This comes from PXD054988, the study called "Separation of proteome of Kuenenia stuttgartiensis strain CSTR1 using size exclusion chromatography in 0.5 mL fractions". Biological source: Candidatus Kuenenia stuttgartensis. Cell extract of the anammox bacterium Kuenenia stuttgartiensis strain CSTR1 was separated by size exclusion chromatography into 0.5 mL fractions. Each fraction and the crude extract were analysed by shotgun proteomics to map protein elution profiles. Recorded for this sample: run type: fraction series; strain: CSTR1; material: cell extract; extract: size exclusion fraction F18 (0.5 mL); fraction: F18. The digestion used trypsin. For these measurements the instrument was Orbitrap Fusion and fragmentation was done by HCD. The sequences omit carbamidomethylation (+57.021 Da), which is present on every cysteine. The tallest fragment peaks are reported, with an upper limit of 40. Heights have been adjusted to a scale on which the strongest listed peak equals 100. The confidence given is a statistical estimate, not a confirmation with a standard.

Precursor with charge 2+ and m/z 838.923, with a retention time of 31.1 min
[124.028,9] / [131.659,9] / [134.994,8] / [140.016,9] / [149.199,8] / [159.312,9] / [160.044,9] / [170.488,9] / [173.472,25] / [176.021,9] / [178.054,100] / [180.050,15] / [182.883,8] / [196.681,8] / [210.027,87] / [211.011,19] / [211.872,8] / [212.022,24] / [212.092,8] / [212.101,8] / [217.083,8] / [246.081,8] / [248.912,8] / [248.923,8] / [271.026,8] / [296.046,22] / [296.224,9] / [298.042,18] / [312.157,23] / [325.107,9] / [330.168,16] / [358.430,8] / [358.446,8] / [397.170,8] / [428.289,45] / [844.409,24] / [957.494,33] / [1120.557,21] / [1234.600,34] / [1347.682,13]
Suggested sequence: ESIINYLDDADPIAK - confident, 99%
Modifications: none; Theoretical neutral mass: 1675.8305 Da; Backbone bonds with an ion: 7 of 14; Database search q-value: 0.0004; Source protein: Multifunctional fusion protein (aroD, Q1Q0M3); Organism: Kuenenia stuttgartiensis; Neutral mass: 1675.831 Da; Order not shown by the fragments: E1-S2, D8-D11, P12-K15
Peak identities:
[124.028,9] = unknown / [131.659,9] = unknown / [134.994,8] = unknown / [140.016,9] = unknown / [149.199,8] = unknown / [159.312,9] = unknown / [160.044,9] = unknown / [170.488,9] = unknown / [173.472,25] = unknown / [176.021,9] = unknown / [178.054,100] = unknown / [180.050,15] = unknown / [182.883,8] = unknown / [196.681,8] = unknown / [210.027,87] = unknown / [211.011,19] = unknown / [211.872,8] = unknown / [212.022,24] = unknown / [212.092,8] = unknown / [212.101,8] = unknown / [217.083,8] = b2 / [246.081,8] = unknown / [248.912,8] = unknown / [248.923,8] = unknown / [271.026,8] = unknown / [296.046,22] = unknown / [296.224,9] = unknown / [298.042,18] = unknown / [312.157,23] = b3-H2O / [325.107,9] = unknown / [330.168,16] = b3 / [358.430,8] = unknown / [358.446,8] = unknown / [397.170,8] = unknown / [428.289,45] = y4 / [844.409,24] = y8 / [957.494,33] = y9 / [1120.557,21] = y10 / [1234.600,34] = y11 / [1347.682,13] = y12